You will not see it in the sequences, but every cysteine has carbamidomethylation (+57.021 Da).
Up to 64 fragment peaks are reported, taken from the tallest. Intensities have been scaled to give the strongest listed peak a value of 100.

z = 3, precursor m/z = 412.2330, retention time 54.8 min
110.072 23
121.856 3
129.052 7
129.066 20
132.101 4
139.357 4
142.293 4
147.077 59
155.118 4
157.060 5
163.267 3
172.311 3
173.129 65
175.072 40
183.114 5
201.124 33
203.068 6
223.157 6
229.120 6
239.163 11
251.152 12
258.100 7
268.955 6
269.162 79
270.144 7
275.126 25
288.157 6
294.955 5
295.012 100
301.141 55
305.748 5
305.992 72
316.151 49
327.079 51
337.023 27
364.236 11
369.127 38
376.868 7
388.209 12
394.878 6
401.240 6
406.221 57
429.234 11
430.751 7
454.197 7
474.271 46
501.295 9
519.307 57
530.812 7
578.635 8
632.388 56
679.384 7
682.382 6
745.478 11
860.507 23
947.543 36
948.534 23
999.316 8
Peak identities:
132.10: y1 +L
269.16: y2 +H
406.22: y3 +H
519.31: y4 +L
632.39: y5 +L
745.48: y6 +I
860.51: y7 +D
430.75: y7(2+)
947.54: y8 +S
474.27: y8(2+)
530.81: y9(2+) +I
175.07: b2 +SS
288.16: b3 +I
251.15: y2-H2O
388.21: y3-H2O
501.30: y4-H2O
157.06: b2-H2O
270.14: b3-H2O
147.08: a2
173.13: internal-SI-CO
183.11: internal-SI-H2O
201.12: internal-SI
203.07: internal-SD
229.12: internal-DI
275.13: internal-HH
316.15: internal-ISD
364.24: internal-LLH
429.23: internal-ISDI
110.07: Imm-H
Likeliest peptide: SSISDILLHHL [confident]
Molecular formula: C55H91N15O17
Calculated mass: 1233.6717 Da
Explained intensity: 60%
Backbone bonds with an ion: 9 of 10
Protein's organism: Homo sapiens
Precursor neutral mass: 1233.677 Da

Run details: The specimen is from Homo sapiens. Ion dissociation was performed by HCD.